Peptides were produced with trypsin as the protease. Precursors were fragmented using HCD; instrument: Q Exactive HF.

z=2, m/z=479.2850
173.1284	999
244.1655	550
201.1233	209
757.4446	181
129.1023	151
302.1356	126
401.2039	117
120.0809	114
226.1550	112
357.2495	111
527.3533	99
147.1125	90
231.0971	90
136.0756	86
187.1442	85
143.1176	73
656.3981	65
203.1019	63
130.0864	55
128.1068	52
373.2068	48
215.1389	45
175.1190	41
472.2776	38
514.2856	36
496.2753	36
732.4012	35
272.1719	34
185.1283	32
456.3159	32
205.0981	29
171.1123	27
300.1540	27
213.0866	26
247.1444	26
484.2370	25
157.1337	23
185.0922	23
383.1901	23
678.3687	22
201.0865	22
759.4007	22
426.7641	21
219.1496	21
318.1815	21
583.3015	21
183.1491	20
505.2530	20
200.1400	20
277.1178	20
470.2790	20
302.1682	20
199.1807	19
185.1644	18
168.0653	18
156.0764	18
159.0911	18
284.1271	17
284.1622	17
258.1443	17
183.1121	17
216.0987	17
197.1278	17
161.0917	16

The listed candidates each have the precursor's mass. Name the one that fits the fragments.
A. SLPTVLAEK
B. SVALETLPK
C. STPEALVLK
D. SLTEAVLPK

D.

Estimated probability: 99%
Fragment matches:
- y1, 147.11
- y2, 244.17
- y3, 357.25
- y4, 456.32
- y5, 527.35
- y6, 656.40
- y7, 757.44
- b2, 201.12
- b3, 302.17
- y1-18, 129.10
- y1-17, 130.09
- y2-18, 226.16
- y8-18^2, 426.76
- b2-18, 183.11
- b3-18, 284.16
- b5-18, 484.24
- a2, 173.13
- parent-18^2, 470.28
- int AV-28, 143.12
- int AV, 171.11
- int LT-28, 187.14
- int LT-18, 197.13
- int EA, 201.09
- int TE-28, 203.10
- int TE-18, 213.09
- int LT, 215.14
- int TE, 231.10
- int EAV, 300.15
- int TEA, 302.14
- int TEAV, 401.20